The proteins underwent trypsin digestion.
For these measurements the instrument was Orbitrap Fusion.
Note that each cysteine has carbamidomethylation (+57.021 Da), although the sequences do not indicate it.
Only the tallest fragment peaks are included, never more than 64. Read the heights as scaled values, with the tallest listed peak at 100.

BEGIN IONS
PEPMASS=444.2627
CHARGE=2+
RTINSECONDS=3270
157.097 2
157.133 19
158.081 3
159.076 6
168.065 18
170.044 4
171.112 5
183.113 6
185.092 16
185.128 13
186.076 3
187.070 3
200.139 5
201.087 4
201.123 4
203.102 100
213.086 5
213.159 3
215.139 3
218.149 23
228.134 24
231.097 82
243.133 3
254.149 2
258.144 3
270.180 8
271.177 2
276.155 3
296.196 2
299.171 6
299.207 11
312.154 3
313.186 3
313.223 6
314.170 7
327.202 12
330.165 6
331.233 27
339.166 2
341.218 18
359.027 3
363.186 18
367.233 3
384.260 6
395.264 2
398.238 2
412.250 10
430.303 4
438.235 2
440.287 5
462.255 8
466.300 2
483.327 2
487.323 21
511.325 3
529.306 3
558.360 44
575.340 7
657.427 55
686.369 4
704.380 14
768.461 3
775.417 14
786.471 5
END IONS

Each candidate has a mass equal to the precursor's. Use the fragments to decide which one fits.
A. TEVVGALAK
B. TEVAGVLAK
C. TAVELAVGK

Answer: B

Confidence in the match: confident
Identified fragments: 203.102: a2; 231.097: b2; 657.427: y7; 558.360: y6; 331.233: y3; 228.134: int VAG; 218.149: y2; 487.323: y5; 341.218: int AGVL; 327.202: int VAGV; 270.180: int GVL; 313.223: y3-H2O; 330.165: b3; 200.139: y2-H2O; 786.471: y8; 213.086: b2-H2O; 171.112: int VA; 201.123: y2-NH3; 430.303: y4; 312.154: b3-H2O; 768.461: y8-H2O; 213.159: int VL; 157.097: int GV
Probably co-isolated: LAELVSEK/2 at m/z 444.76, with 185.128: b2; 276.155: y2; 314.170: b3; 363.186: y3; 462.255: y4; 575.340: y5; 704.380: y6; 775.417: y7